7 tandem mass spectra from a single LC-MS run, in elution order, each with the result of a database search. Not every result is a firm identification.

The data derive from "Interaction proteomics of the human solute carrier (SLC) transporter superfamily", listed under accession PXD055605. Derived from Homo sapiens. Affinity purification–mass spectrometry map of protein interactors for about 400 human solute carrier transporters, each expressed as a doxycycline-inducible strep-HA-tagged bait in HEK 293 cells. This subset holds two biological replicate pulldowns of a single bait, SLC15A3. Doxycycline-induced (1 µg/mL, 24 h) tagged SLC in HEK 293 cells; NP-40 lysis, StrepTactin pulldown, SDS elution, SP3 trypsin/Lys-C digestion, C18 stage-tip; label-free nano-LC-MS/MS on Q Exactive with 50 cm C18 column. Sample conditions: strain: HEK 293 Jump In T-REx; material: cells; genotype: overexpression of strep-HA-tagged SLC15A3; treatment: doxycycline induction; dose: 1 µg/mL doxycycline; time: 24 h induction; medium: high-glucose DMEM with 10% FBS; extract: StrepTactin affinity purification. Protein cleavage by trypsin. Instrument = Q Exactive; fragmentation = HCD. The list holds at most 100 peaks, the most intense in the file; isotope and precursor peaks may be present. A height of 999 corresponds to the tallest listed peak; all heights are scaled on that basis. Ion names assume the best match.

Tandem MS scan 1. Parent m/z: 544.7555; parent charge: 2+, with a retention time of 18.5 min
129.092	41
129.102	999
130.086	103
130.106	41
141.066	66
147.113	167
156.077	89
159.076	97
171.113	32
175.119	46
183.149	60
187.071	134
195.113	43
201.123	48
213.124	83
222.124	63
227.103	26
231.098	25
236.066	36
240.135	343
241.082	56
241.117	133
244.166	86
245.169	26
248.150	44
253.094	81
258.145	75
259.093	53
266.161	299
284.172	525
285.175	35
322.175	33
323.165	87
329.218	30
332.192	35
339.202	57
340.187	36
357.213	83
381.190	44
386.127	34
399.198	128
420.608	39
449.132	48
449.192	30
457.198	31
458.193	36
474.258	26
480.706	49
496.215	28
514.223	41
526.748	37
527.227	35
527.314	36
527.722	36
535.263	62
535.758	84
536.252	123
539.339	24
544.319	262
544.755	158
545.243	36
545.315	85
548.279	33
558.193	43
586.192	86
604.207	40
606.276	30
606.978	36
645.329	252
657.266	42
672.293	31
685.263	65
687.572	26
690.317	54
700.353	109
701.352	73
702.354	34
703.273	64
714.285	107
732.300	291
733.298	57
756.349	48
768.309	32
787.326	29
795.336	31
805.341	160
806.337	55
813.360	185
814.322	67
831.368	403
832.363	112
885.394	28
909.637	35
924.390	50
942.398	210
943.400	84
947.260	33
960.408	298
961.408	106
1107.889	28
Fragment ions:
| m/z | ion |
|---|---|
| 147.11 | y1 |
| 284.17 | y2 |
| 399.20 | y3 |
| 514.22 | y4 |
| 732.30 | y6 |
| 831.37 | y7 |
| 960.41 | y8 |
| 480.71 | y8 2+ |
| 258.15 | b2 |
| 357.21 | b3 |
| 690.32 | b6 |
| 805.34 | b7 |
| 942.40 | b8 |
| 129.10 | y1-H2O |
| 130.09 | y1-NH3 |
| 266.16 | y2-H2O |
| 381.19 | y3-H2O |
| 496.22 | y4-H2O |
| 714.29 | y6-H2O |
| 813.36 | y7-H2O |
| 240.14 | b2-H2O |
| 241.12 | b2-NH3 |
| 339.20 | b3-H2O |
| 340.19 | b3-NH3 |
| 787.33 | b7-H2O |
| 924.39 | b8-H2O |
| 329.22 | a3 |
| 544.76 | p 2+ |
| 253.09 | internal DH |
| 449.13 | internal SMDD |
| 130.11 | y1-H2O isotope |
| 285.18 | y2 isotope |
| 733.30 | y6 isotope |
| 806.34 | b7 isotope |
| 943.40 | b8 isotope |
| 961.41 | y8 isotope |
Peptide: KEVSMDDHK
Assignment confidence: high
Competing matches: KEVAM[Oxidation]DDHK [very low]

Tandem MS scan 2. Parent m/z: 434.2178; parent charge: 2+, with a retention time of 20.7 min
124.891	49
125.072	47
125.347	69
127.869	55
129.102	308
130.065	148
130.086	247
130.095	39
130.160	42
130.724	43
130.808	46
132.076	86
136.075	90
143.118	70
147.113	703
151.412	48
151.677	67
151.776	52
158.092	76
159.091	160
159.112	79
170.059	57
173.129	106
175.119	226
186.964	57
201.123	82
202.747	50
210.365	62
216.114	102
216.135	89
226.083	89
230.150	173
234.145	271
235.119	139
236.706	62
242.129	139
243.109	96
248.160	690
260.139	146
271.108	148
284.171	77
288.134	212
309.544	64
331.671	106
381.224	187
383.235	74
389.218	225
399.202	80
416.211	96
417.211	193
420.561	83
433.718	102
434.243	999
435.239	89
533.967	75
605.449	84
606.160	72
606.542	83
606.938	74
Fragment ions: nothing assigned
Peptide: unknown

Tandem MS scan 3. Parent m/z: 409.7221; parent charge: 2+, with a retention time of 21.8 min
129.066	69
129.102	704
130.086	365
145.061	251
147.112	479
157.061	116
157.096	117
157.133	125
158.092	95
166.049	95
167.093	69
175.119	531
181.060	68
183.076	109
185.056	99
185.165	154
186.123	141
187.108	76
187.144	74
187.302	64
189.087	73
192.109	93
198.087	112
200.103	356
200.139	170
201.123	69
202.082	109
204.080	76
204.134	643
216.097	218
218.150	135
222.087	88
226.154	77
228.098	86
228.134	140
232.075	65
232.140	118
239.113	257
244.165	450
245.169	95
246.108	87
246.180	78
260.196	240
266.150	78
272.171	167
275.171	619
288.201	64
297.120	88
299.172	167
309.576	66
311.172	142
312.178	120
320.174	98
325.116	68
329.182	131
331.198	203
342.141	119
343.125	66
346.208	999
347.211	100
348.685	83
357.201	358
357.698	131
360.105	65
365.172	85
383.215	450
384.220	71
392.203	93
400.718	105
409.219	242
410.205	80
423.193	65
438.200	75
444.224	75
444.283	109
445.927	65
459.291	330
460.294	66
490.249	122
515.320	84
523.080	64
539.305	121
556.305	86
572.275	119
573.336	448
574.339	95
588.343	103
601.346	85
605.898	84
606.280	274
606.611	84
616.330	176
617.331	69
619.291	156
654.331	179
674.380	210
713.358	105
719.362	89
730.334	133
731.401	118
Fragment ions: nothing assigned
Peptide: no confident match

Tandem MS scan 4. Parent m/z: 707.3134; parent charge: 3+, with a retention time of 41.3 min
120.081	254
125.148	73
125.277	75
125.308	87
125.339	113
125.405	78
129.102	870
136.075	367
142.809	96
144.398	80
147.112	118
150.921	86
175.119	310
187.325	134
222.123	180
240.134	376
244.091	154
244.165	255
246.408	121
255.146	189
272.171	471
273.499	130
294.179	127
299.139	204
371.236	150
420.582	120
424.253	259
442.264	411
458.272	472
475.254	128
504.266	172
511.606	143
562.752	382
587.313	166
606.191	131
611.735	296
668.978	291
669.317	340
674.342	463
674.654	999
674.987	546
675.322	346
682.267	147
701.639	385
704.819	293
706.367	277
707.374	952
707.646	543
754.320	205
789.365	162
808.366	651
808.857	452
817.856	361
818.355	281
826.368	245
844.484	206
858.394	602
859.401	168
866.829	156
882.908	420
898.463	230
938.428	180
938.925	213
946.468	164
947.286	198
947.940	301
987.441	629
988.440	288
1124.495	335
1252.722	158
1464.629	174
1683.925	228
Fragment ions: nothing assigned
Peptide: unidentified

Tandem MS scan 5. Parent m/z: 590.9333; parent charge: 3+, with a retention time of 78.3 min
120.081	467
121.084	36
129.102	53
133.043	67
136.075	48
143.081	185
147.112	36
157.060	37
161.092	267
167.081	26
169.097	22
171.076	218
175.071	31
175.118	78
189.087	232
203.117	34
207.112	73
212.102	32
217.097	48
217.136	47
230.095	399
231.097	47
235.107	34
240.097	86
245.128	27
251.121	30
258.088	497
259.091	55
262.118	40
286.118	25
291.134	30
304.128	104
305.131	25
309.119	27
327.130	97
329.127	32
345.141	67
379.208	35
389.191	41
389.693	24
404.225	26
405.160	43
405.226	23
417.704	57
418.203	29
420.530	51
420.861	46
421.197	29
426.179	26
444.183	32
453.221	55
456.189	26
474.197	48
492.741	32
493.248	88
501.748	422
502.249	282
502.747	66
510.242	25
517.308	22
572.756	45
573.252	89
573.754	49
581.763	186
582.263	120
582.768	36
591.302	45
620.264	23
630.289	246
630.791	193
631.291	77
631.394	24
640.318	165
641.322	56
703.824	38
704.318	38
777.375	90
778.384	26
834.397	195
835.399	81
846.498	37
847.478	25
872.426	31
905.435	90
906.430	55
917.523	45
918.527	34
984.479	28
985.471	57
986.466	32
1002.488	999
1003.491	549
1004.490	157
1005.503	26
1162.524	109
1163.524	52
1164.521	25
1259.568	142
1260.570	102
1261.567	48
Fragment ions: nothing assigned
Peptide: unassigned

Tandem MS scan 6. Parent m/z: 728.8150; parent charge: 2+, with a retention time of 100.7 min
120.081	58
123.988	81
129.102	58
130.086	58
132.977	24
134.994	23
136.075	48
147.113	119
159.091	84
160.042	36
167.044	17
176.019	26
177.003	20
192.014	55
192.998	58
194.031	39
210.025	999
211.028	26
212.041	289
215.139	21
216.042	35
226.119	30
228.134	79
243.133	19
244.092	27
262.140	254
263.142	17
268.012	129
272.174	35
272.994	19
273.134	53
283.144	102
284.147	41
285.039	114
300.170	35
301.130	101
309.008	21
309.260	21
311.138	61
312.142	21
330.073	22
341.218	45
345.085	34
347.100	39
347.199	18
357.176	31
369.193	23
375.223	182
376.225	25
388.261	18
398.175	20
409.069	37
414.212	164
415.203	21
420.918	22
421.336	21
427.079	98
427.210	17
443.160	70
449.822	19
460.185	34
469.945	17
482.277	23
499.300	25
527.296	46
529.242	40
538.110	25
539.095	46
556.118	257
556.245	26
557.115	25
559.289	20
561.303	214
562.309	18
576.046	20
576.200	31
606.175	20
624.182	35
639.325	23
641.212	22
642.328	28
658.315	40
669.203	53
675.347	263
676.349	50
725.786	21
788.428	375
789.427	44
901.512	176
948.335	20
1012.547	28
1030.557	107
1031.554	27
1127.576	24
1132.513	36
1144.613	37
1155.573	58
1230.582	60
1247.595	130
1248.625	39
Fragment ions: nothing assigned
Peptide: none found

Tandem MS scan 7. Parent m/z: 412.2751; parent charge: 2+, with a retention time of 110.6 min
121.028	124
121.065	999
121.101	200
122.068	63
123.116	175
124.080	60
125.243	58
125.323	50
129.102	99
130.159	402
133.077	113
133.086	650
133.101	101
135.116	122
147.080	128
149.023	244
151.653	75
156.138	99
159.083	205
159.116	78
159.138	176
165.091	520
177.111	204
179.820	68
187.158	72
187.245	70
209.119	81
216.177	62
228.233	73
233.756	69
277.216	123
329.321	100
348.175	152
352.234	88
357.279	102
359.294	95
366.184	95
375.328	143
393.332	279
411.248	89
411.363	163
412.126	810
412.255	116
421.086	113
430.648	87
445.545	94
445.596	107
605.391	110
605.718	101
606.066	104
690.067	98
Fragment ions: nothing assigned
Peptide: not identified